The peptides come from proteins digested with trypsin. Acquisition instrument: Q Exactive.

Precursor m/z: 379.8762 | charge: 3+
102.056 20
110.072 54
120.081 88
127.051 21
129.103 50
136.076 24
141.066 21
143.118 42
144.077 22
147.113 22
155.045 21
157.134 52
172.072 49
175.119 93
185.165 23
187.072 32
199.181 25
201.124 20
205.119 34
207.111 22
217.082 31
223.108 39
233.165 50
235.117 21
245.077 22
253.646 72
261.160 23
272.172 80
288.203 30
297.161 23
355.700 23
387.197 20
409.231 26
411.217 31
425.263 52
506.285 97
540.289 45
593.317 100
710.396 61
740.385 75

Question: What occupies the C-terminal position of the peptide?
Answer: Arginine (R).

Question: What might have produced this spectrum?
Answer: NGIIFSPHPR [99%]

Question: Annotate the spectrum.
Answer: 110.072: immonium H; 120.081: immonium F; 144.077: a2; 155.045: b2-NH3; 172.072: b2; 175.119: y1; 205.119: y3++; 233.165: int(IF-CO); 235.117: int(PH); 253.646: y4++; 261.160: int(IF); 272.172: y2; 297.161: y5++; 409.231: y3; 506.285: y4; 593.317: y5; 740.385: y6

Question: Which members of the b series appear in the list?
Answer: b2.

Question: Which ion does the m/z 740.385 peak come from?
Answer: For m/z 740.385, the assignment is y6: the last 6 residues (FSPHPR), charge 1+.